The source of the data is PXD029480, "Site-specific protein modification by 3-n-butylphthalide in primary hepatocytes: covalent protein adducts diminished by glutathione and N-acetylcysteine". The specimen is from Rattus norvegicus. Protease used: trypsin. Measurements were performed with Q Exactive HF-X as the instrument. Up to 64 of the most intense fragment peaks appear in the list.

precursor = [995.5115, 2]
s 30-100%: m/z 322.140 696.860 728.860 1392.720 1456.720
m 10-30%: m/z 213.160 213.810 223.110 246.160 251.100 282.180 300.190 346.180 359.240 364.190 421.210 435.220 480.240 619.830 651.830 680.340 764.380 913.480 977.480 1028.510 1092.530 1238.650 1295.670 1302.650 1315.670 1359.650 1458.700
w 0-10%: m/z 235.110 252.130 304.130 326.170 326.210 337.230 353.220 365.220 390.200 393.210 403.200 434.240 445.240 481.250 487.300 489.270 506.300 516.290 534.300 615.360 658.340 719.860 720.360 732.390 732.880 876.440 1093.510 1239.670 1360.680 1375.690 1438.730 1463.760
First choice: VLSYAPGPLDTNM[Oxidation]QQLAR (99%)
Elemental formula: C86H140N24O28S
Monoisotopic mass: 1988.9990 Da
Share of listed intensity explained: 72%
Bonds covered: 13 of 17
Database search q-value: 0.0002
Neutral mass: 1989.008 Da
Residues the ladder does not order: V1-L2, P8-L9, N12-M13, A17-R18
Ions assigned: 246.160 [y2 +AR]; 359.240 [y3 +L]; 487.300 [y4 +Q]; 615.360 [y5 +Q]; 876.440 [y7 +NM[Oxidation]]; 977.480 [y8 +T]; 1092.530 [y9 +D]; 1302.650 [y11 +PL]; 651.830 [y11²⁺]; 1359.650 [y12 +G]; 680.340 [y12²⁺]; 1456.720 [y13 +P]; 728.860 [y13²⁺]; 764.380 [y14²⁺ +A]; 213.160 [b2 +VL]; 300.190 [b3 +S]; 534.300 [b5 +YA]; 1028.510 [y9-CH4SO]; 1238.650 [y11-CH4SO]; 619.830 [y11-CH4SO²⁺]; 1295.670 [y12-CH4SO]; 1392.720 [y13-CH4SO]; 1438.730 [y13-H2O]; 719.860 [y13-H2O²⁺]; 720.360 [y13-NH3²⁺]; 1463.760 [y14-CH4SO]; 732.390 [y14-CH4SO²⁺]; 282.180 [b3-H2O]; 445.240 [b4-H2O]; 516.290 [b5-H2O]; 506.300 [a5]; 235.110 [internal YA]; 304.130 [internal SYA-H2O]; 322.140 [internal SYA]; 326.170 [internal PLD]; 346.180 [internal LSY-H2O]; 364.190 [internal LSY]; 365.220 [internal PGPL]